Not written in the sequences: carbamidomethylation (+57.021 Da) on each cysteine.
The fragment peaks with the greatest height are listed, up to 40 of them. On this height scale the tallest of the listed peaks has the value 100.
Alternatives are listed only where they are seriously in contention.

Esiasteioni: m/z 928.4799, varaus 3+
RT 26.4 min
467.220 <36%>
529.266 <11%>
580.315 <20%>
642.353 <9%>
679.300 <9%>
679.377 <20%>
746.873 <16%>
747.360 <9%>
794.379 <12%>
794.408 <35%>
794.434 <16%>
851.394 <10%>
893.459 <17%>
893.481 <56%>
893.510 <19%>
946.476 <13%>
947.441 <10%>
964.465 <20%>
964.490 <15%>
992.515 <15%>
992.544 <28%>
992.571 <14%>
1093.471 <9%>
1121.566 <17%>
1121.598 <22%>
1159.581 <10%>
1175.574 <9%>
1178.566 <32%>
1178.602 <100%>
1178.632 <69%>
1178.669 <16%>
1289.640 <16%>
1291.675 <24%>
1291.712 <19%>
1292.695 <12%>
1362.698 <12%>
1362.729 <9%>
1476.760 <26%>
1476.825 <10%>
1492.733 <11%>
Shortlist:
  VNSSYQTAIETINALGEVVDVLYER [0.99]
Chemical formula: C122H195N31O43
Precursor mass error: +5.5 ppm
Share of listed intensity explained: 56%
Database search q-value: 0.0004
Neutral mass: 2782.418 Da
Stretches of unproven order: V1-Q6, T7-A8, E10-I12, Y23-R25
Peak labels:
467.220 <36%> "y3"
529.266 <11%> "unknown"
580.315 <20%> "y4"
642.353 <9%> "unknown"
679.300 <9%> "b6"
679.377 <20%> "y5"
746.873 <16%> "unknown"
747.360 <9%> "unknown"
794.379 <12%> "unknown"
794.408 <35%> "y6"
794.434 <16%> "unknown"
851.394 <10%> "b8"
893.459 <17%> "unknown"
893.481 <56%> "y7"
893.510 <19%> "unknown"
946.476 <13%> "b9-H2O"
947.441 <10%> "b9-NH3"
964.465 <20%> "b9"
964.490 <15%> "unknown"
992.515 <15%> "unknown"
992.544 <28%> "y8"
992.571 <14%> "unknown"
1093.471 <9%> "unknown"
1121.566 <17%> "unknown"
1121.598 <22%> "y9"
1159.581 <10%> "unknown"
1175.574 <9%> "unknown"
1178.566 <32%> "unknown"
1178.602 <100%> "y10"
1178.632 <69%> "unknown"
1178.669 <16%> "unknown"
1289.640 <16%> "b12-H2O"
1291.675 <24%> "y11"
1291.712 <19%> "unknown"
1292.695 <12%> "unknown"
1362.698 <12%> "unknown"
1362.729 <9%> "y12"
1476.760 <26%> "y13"
1476.825 <10%> "unknown"
1492.733 <11%> "b14"

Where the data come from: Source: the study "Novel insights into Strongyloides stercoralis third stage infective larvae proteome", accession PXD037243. Species: Strongyloides stercoralis. Conditions of this sample: material: infective third-stage larvae (iL3); time: 3 days agar plate culture; extract: RapiGest SF in TEAB lysate, tryptic digest. Proteins were subjected to digestion with trypsin. Instrument = TripleTOF 5600.